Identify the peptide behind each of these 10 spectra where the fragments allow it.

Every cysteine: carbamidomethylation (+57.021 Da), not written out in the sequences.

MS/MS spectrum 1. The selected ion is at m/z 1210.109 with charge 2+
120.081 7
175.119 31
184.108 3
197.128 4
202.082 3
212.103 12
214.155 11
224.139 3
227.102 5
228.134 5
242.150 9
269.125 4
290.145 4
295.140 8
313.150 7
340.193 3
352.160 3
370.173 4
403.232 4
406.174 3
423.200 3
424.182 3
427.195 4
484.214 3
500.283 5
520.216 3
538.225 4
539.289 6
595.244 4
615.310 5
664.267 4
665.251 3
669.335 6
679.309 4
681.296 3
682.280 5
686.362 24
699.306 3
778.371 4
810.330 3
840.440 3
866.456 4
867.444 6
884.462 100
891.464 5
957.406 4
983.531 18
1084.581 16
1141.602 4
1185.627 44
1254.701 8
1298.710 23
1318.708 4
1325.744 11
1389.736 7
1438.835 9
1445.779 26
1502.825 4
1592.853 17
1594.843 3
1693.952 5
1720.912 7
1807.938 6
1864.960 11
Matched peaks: y7 = 884.462, y10 = 1185.627, y1 = 175.119, y12 = 1445.779, y5 = 686.362, y11 = 1298.710, y8 = 983.531, y13 = 1592.853, y9 = 1084.581, int. PN = 212.103, y16 = 1864.960, int. PNT-H2O = 295.140, y14 = 1720.912, int. PNT = 313.150, imm F = 120.081, y7-NH3 = 867.444, y5-NH3 = 669.335, y15 = 1807.938, b8-NH3 = 682.280, b7-NH3 = 595.244, y2 = 290.145, b10-NH3 = 957.406, int. VP = 197.128, int. PNTN = 427.195, int. GPN = 269.125, y7-H2O = 866.456, int. GPNT = 370.173, b6-NH3 = 538.225, y3 = 403.232, int. PNTNG = 484.214, b5-H2O = 423.200, b9-NH3 = 810.330, b5-NH3 = 424.182, b8 = 699.306, int. PN-CO = 184.108, b8-H2O = 681.296
Leading candidate: AGPNTNGSQFFITTVPTPWLDR
Estimated confidence: 99%
Other possibilities: none found
Theoretical neutral mass: 2418.1968 Da; Matched intensity: 75%

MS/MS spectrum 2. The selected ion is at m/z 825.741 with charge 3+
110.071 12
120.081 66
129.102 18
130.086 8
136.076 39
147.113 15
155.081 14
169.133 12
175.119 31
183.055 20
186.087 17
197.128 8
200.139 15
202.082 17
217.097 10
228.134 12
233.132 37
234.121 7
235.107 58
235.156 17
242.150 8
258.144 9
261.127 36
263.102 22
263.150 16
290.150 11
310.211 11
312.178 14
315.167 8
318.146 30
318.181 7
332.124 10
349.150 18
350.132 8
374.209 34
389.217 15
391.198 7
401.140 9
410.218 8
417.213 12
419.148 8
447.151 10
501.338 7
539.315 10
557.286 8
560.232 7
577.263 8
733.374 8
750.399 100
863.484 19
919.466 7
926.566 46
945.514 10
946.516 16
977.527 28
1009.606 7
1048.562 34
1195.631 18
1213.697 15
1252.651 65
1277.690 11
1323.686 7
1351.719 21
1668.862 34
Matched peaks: y6 = 750.399, imm F = 120.081, y11 = 1252.651, a2 = 235.107, imm Y = 136.076, y15 = 1668.862, y9 = 1048.562, y1 = 175.119, int. PGY = 318.146, y8 = 977.527, b2 = 263.102, y12 = 1351.719, y7 = 863.484, int. FSN = 349.150, y10 = 1195.631, int. SN = 202.082, int. AN = 186.087, int. NL-CO = 200.139, y2 = 312.178, int. PG = 155.081, int. PGYV = 417.213, imm H = 110.071, int. NL = 228.134, b3-H2O = 332.124, b4-NH3 = 447.151, y6-NH3 = 733.374, b5 = 577.263, int. SNL = 315.167, b3 = 350.132, b5-NH3 = 560.232
Leading candidate: N(deam)FSNLETPGYVGFANLPNQVHR
Estimated confidence: 90%
Other possibilities: none found
Theoretical neutral mass: 2474.1979 Da; Matched intensity: 61%

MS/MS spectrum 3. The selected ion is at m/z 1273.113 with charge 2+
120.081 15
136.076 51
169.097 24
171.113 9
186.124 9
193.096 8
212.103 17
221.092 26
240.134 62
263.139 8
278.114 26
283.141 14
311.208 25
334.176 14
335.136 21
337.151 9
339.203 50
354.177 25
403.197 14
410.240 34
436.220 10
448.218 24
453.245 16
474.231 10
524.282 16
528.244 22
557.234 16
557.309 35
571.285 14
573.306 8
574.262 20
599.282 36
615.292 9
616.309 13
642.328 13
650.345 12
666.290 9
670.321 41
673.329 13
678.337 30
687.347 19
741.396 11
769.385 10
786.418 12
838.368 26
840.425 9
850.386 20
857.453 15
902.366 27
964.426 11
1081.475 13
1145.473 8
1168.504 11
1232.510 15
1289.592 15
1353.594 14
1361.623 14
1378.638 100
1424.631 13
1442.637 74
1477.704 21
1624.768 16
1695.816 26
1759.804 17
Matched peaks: y13-CH4SO = 1378.638, y13 = 1442.637, int. PAA = 240.134, imm Y = 136.076, int. PAAV = 339.203, b7-NH3 = 670.321, b6-NH3 = 599.282, int. PAAVAF = 557.309, int. PAAVA = 410.240, int. PISGWH = 678.337, y8 = 902.366, y8-CH4SO = 838.368, y16-CH4SO = 1695.816, int. NPAA = 354.177, b4 = 448.218, b5-NH3 = 528.244, y14-CH4SO = 1477.704, int. GYN = 335.136, b7 = 687.347, y16 = 1759.804, y15-CH4SO = 1624.768, imm F = 120.081, b9 = 857.453, y11 = 1232.510, int. NPA = 283.141, b3 = 334.176, y10-CH4SO = 1081.475, b6 = 616.309, y13-H2O = 1424.631, b8 = 786.418, y11-CH4SO = 1168.504, b8-NH3 = 769.385, b9-NH3 = 840.425, b2 = 171.113, y10 = 1145.473
Leading candidate: IGYNPAAVAFVPISGWHGDNM(ox)LEA
Estimated confidence: 90%
Other possibilities: none found
Theoretical neutral mass: 2544.2107 Da; Matched intensity: 69%

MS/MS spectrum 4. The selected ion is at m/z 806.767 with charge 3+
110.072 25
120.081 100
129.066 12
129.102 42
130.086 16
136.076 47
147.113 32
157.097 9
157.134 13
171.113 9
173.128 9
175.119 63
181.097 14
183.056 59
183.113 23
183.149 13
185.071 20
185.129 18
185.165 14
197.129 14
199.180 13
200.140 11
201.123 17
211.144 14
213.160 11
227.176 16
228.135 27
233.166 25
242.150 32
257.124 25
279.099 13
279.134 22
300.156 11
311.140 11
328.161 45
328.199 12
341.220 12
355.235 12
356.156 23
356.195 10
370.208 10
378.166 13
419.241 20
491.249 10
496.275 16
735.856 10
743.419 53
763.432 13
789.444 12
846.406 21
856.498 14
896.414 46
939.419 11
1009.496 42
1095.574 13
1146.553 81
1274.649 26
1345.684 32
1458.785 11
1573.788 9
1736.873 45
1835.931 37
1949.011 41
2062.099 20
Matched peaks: y9 = 1146.553, y1 = 175.119, imm Y = 136.076, y7 = 896.414, y14 = 1736.873, y8 = 1009.496, y16 = 1949.011, y15 = 1835.931, int. GAL = 242.150, y11 = 1345.684, b3 = 228.135, y10 = 1274.649, imm H = 110.072, y17 = 2062.099, int. VYD = 378.166, y19++ = 1095.574, int. VGAL = 341.220, int. GALL = 355.235, a5 = 328.199, b2 = 129.066, a3 = 200.140, int. DIA = 300.156, y12 = 1458.785, b5 = 356.195, int. LVYD = 491.249, y13 = 1573.788
Leading candidate: GAVGALLVYDIAKHLSYENVER isolated at M+1
Estimated confidence: 99%
Other possibilities: none found
Theoretical neutral mass: 2416.2751 Da; Matched intensity: 46%

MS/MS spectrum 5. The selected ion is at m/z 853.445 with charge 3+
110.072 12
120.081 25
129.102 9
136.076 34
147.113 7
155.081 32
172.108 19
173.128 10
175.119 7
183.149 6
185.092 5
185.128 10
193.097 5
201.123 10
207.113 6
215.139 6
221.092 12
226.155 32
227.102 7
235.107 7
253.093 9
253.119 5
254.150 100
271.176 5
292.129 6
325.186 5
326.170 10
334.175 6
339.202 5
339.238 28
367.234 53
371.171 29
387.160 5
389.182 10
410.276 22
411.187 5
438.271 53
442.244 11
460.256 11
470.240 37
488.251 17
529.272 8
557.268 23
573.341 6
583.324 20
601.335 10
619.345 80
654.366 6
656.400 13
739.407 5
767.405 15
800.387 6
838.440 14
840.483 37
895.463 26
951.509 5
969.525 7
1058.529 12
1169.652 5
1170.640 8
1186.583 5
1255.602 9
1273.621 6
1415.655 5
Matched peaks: y8 = 840.483, imm Y = 136.076, b9 = 895.463, b5 = 557.268, b7 = 767.405, b8 = 838.440, y6 = 656.400, b10 = 1058.529, y2-NH3 = 201.123, int. PEV = 326.170, y1-H2O = 129.102, b12-H2O = 1255.602, a5 = 529.272, y1 = 147.113, y9 = 969.525, int. AGY = 292.129, b12 = 1273.621, a7 = 739.407, int. PIAG = 339.202, y11 = 1169.652, b11 = 1186.583, y18++ = 951.509, b3 = 387.160, int. EPSP = 411.187
Leading candidate: RDDGLPIAGYQSISLEPSPEVLAK isolated at M+3
Estimated confidence: 80%
Other possibilities: RDDGLPIAGYQ(deam)SISLEPSPEVLAK isolated at M+2 [10%]

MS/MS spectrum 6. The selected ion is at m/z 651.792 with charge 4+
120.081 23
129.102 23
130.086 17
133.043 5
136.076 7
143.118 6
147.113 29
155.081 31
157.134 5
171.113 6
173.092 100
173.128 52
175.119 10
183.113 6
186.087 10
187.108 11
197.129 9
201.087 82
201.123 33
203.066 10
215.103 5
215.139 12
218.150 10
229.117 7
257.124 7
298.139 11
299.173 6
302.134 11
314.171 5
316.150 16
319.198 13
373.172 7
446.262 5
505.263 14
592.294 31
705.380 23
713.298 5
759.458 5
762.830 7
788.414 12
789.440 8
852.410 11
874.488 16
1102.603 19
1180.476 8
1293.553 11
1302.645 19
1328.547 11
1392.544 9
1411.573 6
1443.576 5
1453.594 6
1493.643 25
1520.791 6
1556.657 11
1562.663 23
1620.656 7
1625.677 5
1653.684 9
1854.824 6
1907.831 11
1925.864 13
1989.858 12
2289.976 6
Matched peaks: a2 = 173.092, b2 = 201.087, y2-NH3 = 201.123, y6 = 592.294, y1 = 147.113, b15 = 1493.643, y1-H2O = 129.102, y7 = 705.380, y1-NH3 = 130.086, int. ISD = 316.150, y5 = 505.263, y19-CH4SO = 1925.864, y3 = 319.198, y19 = 1989.858, y8-CH4SO = 788.414, y8 = 852.410, int. DV-CO = 187.108, int. ISD-H2O = 298.139, int. SDV = 302.134, y15-CH4SO = 1556.657, y2 = 218.150, int. SD = 203.066, int. AN = 186.087, b16 = 1653.684, int. ANA = 257.124, y15 = 1620.656, int. SDVA = 373.172, y18-CH4SO = 1854.824, int. VA-CO = 143.118, int. NAI = 299.173, int. VA = 171.113, imm C(cam) = 133.043, a16 = 1625.677, int. DV = 215.103, y14-CH4SO = 1443.576, b3 = 314.171
Leading candidate: AEISDVANAILDGADCVM(ox)LSGETAK plus a calcium ion in place of two protons (+37.947 Da), site not determined
Estimated confidence: 90%
Other possibilities: none found

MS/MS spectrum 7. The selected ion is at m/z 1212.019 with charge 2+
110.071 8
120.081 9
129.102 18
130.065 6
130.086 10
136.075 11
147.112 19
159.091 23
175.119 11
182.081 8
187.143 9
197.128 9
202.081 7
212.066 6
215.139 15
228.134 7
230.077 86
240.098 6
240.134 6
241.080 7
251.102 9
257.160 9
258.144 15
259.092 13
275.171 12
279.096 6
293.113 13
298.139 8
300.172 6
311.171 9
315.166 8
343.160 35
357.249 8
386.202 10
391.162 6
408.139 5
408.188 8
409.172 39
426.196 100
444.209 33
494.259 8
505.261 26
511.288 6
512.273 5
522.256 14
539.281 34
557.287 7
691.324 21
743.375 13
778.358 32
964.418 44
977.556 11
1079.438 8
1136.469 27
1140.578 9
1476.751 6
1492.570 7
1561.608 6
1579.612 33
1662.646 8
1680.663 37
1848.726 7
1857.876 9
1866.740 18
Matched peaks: b4-H2O = 426.196, b2 = 230.077, y9 = 964.418, y16 = 1680.663, b3 = 343.160, b5-H2O = 539.281, b4 = 444.209, y15 = 1579.612, y7 = 778.358, y11 = 1136.469, y4 = 505.261, imm W = 159.091, y6 = 691.324, y1 = 147.112, y1-H2O = 129.102, y17 = 1866.740, int. LT = 215.139, y2-NH3 = 258.144, b6 = 743.375, y2 = 275.171, y3-H2O = 386.202, y1-NH3 = 130.086, int. LT-H2O = 197.128, y2-H2O = 257.160, int. LT-CO = 187.143, a3 = 315.166, y10 = 1079.438, y16-H2O = 1662.646, y17-H2O = 1848.726, b5 = 557.287, int. NL = 228.134, a2 = 202.081, y14 = 1492.570, int. LW = 300.172, b2-H2O = 212.066, y15-H2O = 1561.608
Leading candidate: DNLTLWTSD(-h2o)MQGDGESGETEQK
Estimated confidence: 80%
Other possibilities: something unlisted [20%]

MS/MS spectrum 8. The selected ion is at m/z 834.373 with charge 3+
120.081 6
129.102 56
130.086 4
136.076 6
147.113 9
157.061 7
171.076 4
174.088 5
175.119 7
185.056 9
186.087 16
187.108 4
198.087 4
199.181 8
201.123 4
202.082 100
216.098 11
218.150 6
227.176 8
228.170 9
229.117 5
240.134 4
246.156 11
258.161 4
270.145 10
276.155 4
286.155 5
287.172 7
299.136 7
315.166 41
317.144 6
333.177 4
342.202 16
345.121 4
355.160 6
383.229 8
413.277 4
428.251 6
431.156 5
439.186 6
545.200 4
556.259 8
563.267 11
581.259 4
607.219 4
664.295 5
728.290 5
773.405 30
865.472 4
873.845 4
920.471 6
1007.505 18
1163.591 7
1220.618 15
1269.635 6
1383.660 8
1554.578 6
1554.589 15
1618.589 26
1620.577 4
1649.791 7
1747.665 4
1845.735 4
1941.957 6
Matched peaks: b2 = 202.082, y1-H2O = 129.102, b3 = 315.166, y13 = 1618.589, int. ILD = 342.202, b2-NH3 = 185.056, y1 = 147.113, a3 = 287.172, b4 = 428.251, a2 = 174.088, y15 = 1845.735, y14++ = 873.845, y1-NH3 = 130.086, y2 = 276.155
Leading candidate: SNIILDVKPWDDET(ph)DMAAMEK
Estimated confidence: 80%
Other possibilities: something unlisted [20%]

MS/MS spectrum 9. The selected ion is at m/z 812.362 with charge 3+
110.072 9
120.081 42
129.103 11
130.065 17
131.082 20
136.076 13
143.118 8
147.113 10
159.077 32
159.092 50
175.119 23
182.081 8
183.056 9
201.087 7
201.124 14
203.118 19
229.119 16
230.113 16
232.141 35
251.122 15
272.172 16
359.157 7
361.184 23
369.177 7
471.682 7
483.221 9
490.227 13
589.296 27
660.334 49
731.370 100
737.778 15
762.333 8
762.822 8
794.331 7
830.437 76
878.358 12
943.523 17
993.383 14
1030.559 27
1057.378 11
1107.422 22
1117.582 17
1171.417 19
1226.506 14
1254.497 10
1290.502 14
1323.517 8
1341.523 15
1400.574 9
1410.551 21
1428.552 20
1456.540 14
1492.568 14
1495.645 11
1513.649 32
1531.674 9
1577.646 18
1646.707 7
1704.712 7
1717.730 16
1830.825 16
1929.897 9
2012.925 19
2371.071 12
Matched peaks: y7 = 731.370, y8 = 830.437, y6 = 660.334, imm F = 120.081, y2 = 232.141, b2 = 159.077, y5 = 589.296, y10 = 1030.559, y1 = 175.119, y3 = 361.184, a2 = 131.082, y19-CH4SO = 2012.925, b11 = 1171.417, y9 = 943.523, y11 = 1117.582, int. VE = 229.119, y16 = 1717.730, y17 = 1830.825, b3 = 230.113, b13-CH4SO = 1341.523, int. SI = 201.124, b10-CH4SO = 993.383, b14 = 1492.568, y4 = 490.227, b10 = 1057.378, b12-CH4SO = 1254.497, y14 = 1531.674, y18 = 1929.897, int. AE = 201.087, b4 = 359.157, y15 = 1646.707, b16 = 1704.712
Leading candidate: SAAEM(ox)VLADDNFSSIVAAVEEGR and a calcium ion in place of two protons (+37.947 Da), position not fixed by the fragments
Estimated confidence: 90%
Other possibilities: none found

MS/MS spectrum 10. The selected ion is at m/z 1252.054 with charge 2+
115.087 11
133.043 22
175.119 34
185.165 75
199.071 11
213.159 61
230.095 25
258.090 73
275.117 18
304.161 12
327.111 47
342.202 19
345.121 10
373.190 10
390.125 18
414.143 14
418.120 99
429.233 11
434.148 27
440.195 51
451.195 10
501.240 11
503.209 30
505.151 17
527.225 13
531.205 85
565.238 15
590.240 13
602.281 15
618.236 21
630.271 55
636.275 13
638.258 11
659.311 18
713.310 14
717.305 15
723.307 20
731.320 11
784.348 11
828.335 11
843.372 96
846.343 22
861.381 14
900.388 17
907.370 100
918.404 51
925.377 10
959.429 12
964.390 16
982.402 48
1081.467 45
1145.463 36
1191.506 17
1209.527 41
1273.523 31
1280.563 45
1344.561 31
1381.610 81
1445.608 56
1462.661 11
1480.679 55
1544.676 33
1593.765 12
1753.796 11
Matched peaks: y7-H2O = 907.370, int. PCC = 418.120, int. PCCI = 531.205, y12-CH4SO = 1381.610, a2 = 185.165, b2 = 213.159, y12 = 1445.608, y13-CH4SO = 1480.679, int. PCCIV = 630.271, y8-CH4SO = 918.404, y8 = 982.402, int. SPC-H2O = 327.111, y9-CH4SO = 1081.467, y11-CH4SO = 1280.563, y10-CH4SO = 1209.527, y9 = 1145.463, y1 = 175.119, y13 = 1544.676, y11 = 1344.561, y10 = 1273.523, int. CCI = 434.148, b7 = 846.343, imm C(cam) = 133.043, y6 = 723.307, b3 = 342.202, y6-CH4SO = 659.311, y15-H2O++ = 900.388, int. SPCC = 505.151, y8-H2O = 964.390, y4 = 565.238, y7-CH4SO = 861.381, y5 = 636.275, b8 = 959.429, y2 = 304.161, y14-CH4SO = 1593.765, y15-CH4SO = 1753.796, y4-CH4SO = 501.240, int. PCCIVT = 731.320, b7-H2O = 828.335, b4 = 429.233, int. CIV = 373.190, int. SPC = 345.121, y7 = 925.377, y3 = 451.195
Leading candidate: LVESPCCIVTAQYGW(ox)SANM(ox)ER
Estimated confidence: 75%
Other possibilities: something unlisted [25%]

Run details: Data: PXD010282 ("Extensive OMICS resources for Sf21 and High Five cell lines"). Species in the dataset: Spodoptera frugiperda and Trichoplusia ni. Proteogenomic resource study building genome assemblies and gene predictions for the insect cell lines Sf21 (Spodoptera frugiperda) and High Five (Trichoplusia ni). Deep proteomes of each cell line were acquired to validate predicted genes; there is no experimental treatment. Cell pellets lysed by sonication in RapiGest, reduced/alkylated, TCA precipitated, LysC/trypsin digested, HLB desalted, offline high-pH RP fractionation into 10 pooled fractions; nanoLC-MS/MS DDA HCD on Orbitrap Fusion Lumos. Proteins were digested with trypsin. Fragment peaks have been charge-reduced to 1+ wherever their charge could be determined.